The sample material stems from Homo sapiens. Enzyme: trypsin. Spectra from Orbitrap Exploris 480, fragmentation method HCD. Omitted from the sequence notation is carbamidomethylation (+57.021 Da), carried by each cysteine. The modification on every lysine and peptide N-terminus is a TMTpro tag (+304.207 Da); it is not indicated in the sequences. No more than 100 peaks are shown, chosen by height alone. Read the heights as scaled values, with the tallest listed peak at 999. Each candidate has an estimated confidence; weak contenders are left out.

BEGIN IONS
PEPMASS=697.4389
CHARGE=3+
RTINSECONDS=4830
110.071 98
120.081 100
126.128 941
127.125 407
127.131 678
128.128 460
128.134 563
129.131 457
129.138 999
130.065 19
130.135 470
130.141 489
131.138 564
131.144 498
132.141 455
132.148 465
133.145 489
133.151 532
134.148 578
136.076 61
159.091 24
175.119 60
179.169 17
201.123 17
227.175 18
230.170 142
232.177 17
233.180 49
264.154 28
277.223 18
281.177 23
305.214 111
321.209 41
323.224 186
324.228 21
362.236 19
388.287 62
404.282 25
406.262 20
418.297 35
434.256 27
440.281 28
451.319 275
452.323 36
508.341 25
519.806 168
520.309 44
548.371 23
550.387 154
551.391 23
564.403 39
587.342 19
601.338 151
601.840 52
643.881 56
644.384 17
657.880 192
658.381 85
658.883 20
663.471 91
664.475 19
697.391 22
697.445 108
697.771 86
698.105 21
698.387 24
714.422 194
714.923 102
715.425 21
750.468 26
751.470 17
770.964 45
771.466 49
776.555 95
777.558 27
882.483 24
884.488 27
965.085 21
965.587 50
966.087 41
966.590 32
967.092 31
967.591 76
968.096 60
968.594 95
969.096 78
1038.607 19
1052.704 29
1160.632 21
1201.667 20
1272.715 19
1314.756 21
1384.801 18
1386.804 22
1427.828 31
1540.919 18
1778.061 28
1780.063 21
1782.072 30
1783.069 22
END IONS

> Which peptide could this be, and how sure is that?
EKGDYILIVK (prob. 99%)

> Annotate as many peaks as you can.
451.32 → y1+
550.39 → y2+
663.47 → y3+
776.56 → y4+
1052.70 → y6+
434.26 → b1+
1038.61 → b4+
519.81 → b4++
1201.67 → b5+
601.34 → b5++
1314.76 → b6+
657.88 → b6++
1427.83 → b7+
714.42 → b7++
1540.92 → b8+
770.96 → b8++
406.26 → a1+
227.18 → int. IL
136.08 → Y immonium
305.21 → tag ion
126.13 → tag reporter
127.13 → tag reporter
127.13 → tag reporter
128.13 → tag reporter
128.13 → tag reporter
129.13 → tag reporter
129.14 → tag reporter
130.14 → tag reporter
130.14 → tag reporter
131.14 → tag reporter
131.14 → tag reporter
132.14 → tag reporter
132.15 → tag reporter
133.15 → tag reporter
133.15 → tag reporter
134.15 → tag reporter
452.32 → y1+ M+1
520.31 → b4++ M+1
551.39 → y2+ M+1
601.84 → b5++ M+1
658.38 → b6++ M+1
658.88 → b6++ M+2
664.48 → y3+ M+1
714.92 → b7++ M+1
715.43 → b7++ M+2
771.47 → b8++ M+1
777.56 → y4+ M+1

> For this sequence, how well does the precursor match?
The calculated m/z equals 697.4396; accordingly, the error equals -1.0 ppm.

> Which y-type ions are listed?
y1, y2, y3, y4 and y6.

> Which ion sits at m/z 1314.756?
m/z 1314.756 represents b6+, namely the first 6 residues (EKGDYI), charge 1+.